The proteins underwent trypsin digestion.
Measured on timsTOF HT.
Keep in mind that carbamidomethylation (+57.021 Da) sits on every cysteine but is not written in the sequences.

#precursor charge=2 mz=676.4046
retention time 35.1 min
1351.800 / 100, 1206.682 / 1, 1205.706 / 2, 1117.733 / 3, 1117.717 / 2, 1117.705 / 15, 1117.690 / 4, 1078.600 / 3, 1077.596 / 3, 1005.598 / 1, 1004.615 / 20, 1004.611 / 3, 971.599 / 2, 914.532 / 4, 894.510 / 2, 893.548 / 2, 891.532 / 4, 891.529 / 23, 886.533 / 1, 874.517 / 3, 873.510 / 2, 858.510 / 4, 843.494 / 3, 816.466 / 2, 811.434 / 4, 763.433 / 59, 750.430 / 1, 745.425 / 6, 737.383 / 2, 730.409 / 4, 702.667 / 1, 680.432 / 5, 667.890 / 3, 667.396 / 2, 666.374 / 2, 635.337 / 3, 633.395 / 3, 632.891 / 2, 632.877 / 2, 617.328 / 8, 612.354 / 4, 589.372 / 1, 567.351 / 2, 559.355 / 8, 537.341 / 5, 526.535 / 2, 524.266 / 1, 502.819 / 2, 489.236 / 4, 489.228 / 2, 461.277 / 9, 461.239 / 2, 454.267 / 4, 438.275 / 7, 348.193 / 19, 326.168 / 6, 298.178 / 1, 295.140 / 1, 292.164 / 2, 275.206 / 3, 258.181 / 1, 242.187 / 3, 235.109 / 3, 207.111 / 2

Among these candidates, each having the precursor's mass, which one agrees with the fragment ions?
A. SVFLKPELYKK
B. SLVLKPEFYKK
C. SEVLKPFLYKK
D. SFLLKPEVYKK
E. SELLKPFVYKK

Option D: SFLLKPEVYKK. Ion matches (b and y): 6 for A, 7 for B, 6 for C, 18 for D and 7 for E.

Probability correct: 99%
Peak annotations: 1351.80 is prec | 763.43 is y6 | 891.53 is y7 | 1004.62 is y8 | 348.19 is b3 | 1117.71 is y9 | 461.28 is b4 | 617.33 is internal PEVYK | 559.36 is y9^2 | 438.28 is y3 | 745.43 is y6-H2O | 537.34 is y4 | 489.24 is internal PEVY | 454.27 is internal KPEV | 914.53 is b8 | 275.21 is y2 | 633.40 is y10^2+i | 235.11 is b2 | 1078.60 is b9+i | 1077.60 is b9 | 874.52 is y7-NH3 | 242.19 is internal LK | 667.89 is prec-NH3^2 | 667.40 is prec-H2O^2 | 666.37 is y5 | 873.51 is y7-H2O | 632.89 is y10^2 | 207.11 is a2 | 502.82 is y8^2 | 1205.71 is b10 | 292.16 is internal YK | 589.37 is b5 | 258.18 is y2-NH3